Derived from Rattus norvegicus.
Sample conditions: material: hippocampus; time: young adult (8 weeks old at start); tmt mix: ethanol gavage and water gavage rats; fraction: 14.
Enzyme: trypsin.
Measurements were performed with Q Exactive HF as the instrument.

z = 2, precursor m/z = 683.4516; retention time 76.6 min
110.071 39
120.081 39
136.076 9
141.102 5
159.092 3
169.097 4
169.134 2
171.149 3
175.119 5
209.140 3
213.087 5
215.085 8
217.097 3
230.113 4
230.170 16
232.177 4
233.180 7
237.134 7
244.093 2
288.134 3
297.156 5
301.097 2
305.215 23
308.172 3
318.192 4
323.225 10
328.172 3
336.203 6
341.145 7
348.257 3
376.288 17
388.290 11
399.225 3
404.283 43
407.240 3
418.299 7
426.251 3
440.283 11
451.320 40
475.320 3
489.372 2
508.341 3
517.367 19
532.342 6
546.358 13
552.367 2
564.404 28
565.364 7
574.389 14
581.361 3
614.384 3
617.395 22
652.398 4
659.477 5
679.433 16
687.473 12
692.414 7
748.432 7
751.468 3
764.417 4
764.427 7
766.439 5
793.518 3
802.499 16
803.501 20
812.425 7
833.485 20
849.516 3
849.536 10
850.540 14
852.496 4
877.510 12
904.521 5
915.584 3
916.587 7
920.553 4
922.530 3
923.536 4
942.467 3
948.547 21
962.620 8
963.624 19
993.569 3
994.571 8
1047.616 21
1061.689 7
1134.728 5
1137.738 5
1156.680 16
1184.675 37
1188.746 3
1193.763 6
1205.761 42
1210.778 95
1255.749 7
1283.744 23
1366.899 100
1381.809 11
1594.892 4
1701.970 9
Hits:
1. [+304.2071]-VIGIDLK[+304.2071] (0.50)
2. [+304.2071]-VLGLDLK[+304.2071] (0.50)
I/L variants: identical fragment masses.
Neutral mass: 1364.889 Da
Peak identities for the first candidate:
305.215: tag ion
376.288: a1+
404.283: b1+
451.320: y1+
489.372: a2+
517.367: b2+
564.404: y2+
574.389: b3+
659.477: a4+
679.433: y3+
687.473: b4+
802.499: b5+
849.536: y5+
915.584: b6+
962.620: y6+